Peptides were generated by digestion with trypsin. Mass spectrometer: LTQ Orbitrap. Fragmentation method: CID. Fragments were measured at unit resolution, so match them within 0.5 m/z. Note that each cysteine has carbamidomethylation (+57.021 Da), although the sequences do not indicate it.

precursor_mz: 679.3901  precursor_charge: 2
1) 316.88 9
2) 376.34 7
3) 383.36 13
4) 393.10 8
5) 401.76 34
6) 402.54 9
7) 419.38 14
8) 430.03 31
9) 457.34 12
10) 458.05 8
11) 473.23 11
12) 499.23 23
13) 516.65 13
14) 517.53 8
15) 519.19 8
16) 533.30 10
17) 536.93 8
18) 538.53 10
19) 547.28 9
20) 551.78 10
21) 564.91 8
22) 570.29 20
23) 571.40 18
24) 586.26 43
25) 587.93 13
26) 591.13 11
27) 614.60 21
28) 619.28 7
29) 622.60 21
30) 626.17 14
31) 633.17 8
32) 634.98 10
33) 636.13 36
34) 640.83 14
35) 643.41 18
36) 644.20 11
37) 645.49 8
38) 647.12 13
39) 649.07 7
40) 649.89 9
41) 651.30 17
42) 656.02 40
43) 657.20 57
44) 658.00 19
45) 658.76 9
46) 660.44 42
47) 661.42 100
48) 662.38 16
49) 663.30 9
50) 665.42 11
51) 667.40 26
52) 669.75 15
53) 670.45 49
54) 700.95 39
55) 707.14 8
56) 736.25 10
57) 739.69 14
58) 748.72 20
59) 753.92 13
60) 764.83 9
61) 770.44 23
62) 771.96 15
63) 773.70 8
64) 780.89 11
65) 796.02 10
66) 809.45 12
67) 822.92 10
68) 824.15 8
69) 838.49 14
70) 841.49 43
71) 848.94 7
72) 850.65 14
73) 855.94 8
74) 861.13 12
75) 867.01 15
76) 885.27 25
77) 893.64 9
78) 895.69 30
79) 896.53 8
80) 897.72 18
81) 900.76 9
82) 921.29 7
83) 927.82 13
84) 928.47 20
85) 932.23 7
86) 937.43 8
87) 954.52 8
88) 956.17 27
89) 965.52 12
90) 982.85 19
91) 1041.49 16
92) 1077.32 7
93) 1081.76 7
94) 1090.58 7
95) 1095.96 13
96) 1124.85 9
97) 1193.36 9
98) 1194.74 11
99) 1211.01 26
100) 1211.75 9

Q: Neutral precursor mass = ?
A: It is 1356.766 Da, since (m/z − 1.00728) × 2 gives that value.

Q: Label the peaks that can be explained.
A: 473.23 (y5), 586.26 (y6), 657.20 (y7), 770.44 (y8), 841.49 (y9), 928.47 (y10), 1041.49 (y11), 316.88 (b4), 430.03 (b5), 700.95 (b8), 885.27 (b10), 670.45 (p-18^2), 658.00 (y7+i)

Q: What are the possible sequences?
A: GGSDLSAIAIAAALK
How sure: very high, 99%
Could also be: none

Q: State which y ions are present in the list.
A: y5, y6, y7, y8, y9, y10 and y11.